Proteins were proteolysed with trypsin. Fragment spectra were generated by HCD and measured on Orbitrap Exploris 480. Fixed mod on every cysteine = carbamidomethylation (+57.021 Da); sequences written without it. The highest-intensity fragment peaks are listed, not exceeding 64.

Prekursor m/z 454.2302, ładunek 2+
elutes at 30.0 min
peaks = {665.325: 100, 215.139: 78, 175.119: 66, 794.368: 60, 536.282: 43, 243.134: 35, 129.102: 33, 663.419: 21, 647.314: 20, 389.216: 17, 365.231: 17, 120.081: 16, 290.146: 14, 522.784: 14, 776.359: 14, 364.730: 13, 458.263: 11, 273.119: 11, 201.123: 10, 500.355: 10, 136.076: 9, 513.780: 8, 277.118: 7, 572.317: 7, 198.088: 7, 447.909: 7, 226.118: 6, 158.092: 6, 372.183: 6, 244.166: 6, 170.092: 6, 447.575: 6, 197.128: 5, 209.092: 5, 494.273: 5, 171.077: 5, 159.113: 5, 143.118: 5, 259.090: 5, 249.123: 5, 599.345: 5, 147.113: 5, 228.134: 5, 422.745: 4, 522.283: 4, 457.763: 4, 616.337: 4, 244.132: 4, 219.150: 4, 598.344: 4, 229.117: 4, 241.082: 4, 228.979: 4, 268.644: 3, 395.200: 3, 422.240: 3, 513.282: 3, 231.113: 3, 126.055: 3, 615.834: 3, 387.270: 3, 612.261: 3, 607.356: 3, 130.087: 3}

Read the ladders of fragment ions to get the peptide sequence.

Since the precursor at m/z 454.2302 has charge 2+, its neutral mass is 906.446 Da.

Starting from water plus a proton (19.018), the y series reads from the C-terminus:
y1 175.119: +156.101 = R
y2 290.146: +115.027 = D
y3 389.216: +99.070 = V
y4 536.282: +147.066 = F
y5 665.325: +129.043 = E
y6 794.368: +129.043 = E
Spacing between the final y ion and MH+: 113.09 = L/I

Record: peptide LEEFVDR, matched; mass 906.445 Da, calculated. These steps cannot tell L from I.

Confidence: 99%
Ion assignments:
  665.325 y5
  215.139 a2
  175.119 y1
  794.368 y6
  536.282 y4
  243.134 b2
  647.314 y5-H2O
  389.216 y3
  120.081 imm. F
  290.146 y2
  776.359 y6-H2O
  273.119 y2-NH3
  277.118 internal EF
  158.092 y1-NH3
  259.090 internal EE
  249.123 internal EF-CO
  241.082 internal EE-H2O
  268.644 y4 2+